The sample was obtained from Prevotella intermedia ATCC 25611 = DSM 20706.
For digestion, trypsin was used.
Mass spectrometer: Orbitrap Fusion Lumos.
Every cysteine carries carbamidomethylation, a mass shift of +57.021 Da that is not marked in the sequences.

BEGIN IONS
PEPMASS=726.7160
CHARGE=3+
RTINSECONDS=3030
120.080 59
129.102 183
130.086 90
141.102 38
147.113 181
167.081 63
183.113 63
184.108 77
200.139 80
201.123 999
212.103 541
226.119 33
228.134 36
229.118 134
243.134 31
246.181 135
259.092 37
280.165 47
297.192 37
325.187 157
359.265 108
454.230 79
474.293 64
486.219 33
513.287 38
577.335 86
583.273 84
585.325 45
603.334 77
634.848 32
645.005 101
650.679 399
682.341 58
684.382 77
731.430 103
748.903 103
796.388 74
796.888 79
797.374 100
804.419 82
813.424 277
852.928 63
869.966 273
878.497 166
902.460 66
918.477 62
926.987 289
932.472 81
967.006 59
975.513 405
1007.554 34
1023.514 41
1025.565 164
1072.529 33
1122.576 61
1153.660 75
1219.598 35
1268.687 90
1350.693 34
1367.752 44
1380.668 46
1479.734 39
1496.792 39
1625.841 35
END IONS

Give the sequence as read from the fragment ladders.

The precursor's neutral mass is 2177.126 Da, given m/z 726.7160 and charge 3+.

y series, read from the C-terminus, beginning at water plus a proton (19.018):
y1 147.113: +128.095 = K
y2 246.181: +99.068 = V
y3 359.265: +113.084 = L/I
y4 474.293: +115.028 = D
y5 603.334: +129.041 = E
y6 731.430: +128.096 = K
y7 878.497: +147.067 = F
y8 1025.565: +147.068 = F
y9 1153.660: +128.095 = K
y10 1268.687: +115.027 = D
y11 1367.752: +99.065 = V
y12 1496.792: +129.040 = E
y13 1625.841: +129.049 = E
From the final y ion to the whole peptide (MH+): 552.29 = unidentified residues

b ladder, starting at 1.007 for a proton, read from the N-terminus:
b2 229.118: +228.111 = a gap that could be D + L/I, or E + V, or M + P
b? 682.341: +453.223 = unidentified residues

Across the two ladders, b 229.118 to the complement of y 1625.841: 324.18 = unidentified residues

Together the steps give <gap 228.111><gap 324.18>EEVDKFFKEDLVK, with each open stretch written as its mass. L stands for leucine or isoleucine, which have the same mass.

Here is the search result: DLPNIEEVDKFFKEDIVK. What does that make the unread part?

228.111 = DL (calculated 228.111)
324.18 = PNI (calculated 324.180)
Peptide mass: 2177.126 Da (calculated).

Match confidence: very strong, 99%
Matched peaks:
  120.080 Imm-F
  129.102 y1-H2O
  130.086 y1-NH3
  147.113 y1
  184.108 int(PN-CO)
  200.139 int(NI-CO)
  201.123 a2
  212.103 int(PN)
  228.134 int(NI)
  229.118 b2
  243.134 int(IE)
  246.181 y2
  259.092 int(EE)
  325.187 int(LPN)
  359.265 y3
  454.230 int(PNIE)
  474.293 y4
  486.219 int(NIEE)
  513.287 y8^2
  577.335 y9^2
  583.273 int(PNIEE)
  585.325 y5-H2O
  603.334 y5
  634.848 y10^2
  650.679 y16^3
  682.341 b6
  684.382 y11^2
  731.430 y6
  748.903 y12^2
  804.419 y13-H2O^2
  813.424 y13^2
  852.928 b14^2
  869.966 y14^2
  878.497 y7
  918.477 y15-NH3^2
  926.987 y15^2
  967.006 y16-NH3^2
  975.513 y16^2
  1007.554 y8-H2O
  1025.565 y8
  1153.660 y9
  1268.687 y10
  1367.752 y11
  1496.792 y12
  1625.841 y13